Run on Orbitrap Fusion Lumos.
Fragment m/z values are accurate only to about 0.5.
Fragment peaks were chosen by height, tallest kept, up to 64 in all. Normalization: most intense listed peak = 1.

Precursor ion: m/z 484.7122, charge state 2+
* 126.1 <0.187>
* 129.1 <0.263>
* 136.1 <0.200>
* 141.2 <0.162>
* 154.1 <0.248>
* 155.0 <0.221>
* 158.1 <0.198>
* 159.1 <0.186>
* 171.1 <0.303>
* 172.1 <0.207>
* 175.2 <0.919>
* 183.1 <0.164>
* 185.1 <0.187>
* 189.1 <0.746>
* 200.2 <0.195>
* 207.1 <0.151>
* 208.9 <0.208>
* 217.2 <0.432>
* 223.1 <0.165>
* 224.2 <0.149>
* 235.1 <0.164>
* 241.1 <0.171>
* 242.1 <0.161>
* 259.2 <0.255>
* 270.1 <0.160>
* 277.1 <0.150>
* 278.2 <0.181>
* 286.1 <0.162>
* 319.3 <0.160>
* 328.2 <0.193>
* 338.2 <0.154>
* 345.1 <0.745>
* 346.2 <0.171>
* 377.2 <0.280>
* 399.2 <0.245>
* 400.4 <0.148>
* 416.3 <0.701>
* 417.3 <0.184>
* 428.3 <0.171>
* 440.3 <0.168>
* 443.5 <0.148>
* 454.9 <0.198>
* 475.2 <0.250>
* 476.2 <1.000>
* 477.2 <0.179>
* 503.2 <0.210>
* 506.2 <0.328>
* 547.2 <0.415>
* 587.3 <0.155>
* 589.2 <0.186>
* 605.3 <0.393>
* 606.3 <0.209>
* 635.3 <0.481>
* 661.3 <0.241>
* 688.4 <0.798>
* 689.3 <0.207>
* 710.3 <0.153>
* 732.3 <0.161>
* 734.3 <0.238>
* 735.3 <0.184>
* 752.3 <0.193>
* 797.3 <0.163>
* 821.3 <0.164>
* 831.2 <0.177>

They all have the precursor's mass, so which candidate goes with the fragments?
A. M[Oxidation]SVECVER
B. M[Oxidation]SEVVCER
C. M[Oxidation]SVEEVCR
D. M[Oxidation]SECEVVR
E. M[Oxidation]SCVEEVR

C. Number of matched b and y ions: 6 for A, 6 for B, 8 for C, 5 for D and 5 for E.

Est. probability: 0.99
Identified fragments:
- 175.2: y1
- 635.3: y5
- 217.2: b2-H2O
- 506.2: y4
- 377.2: y3
- 734.3: y6
- 158.1: y1-NH3
- 278.2: y2
- 235.1: b2
- 821.3: y7
- 207.1: a2